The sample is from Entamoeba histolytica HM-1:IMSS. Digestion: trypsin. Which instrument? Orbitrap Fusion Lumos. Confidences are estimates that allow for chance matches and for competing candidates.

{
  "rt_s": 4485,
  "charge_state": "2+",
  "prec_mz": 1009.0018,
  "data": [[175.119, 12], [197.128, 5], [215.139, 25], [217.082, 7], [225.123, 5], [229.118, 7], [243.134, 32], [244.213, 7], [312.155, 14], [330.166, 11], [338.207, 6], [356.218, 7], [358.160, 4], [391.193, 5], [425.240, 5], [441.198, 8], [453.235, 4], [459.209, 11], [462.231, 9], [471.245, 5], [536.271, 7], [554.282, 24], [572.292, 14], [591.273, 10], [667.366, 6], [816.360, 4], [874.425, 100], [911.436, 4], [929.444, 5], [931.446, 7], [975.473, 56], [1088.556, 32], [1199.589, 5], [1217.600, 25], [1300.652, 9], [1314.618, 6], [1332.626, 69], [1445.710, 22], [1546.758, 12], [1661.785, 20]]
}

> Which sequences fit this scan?
ELIDTIDELTPSVEASER
Posterior probability: 99%
Alternatives: -

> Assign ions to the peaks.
{"175.119": "y1", "215.139": "a2", "217.082": "DT internal", "225.123": "b2-H2O", "229.118": "ID internal", "243.134": "b2", "312.155": "IDT-H2O internal", "330.166": "IDT internal", "338.207": "b3-H2O", "356.218": "b3", "358.160": "IDE internal", "391.193": "y3", "453.235": "b4-H2O", "459.209": "TIDE internal", "462.231": "y4", "471.245": "b4", "536.271": "y10-NH3²⁺", "554.282": "b5-H2O", "572.292": "b5", "591.273": "y5", "667.366": "b6-H2O", "874.425": "y8", "911.436": "b8-H2O", "929.444": "b8", "975.473": "y9", "1088.556": "y10", "1199.589": "y11-H2O", "1217.600": "y11", "1314.618": "y12-H2O", "1332.626": "y12", "1445.710": "y13", "1546.758": "y14", "1661.785": "y15"}

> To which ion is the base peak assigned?
The ion at m/z 874.425 is y8, corresponding to the last 8 residues (PSVEASER), charge 1+.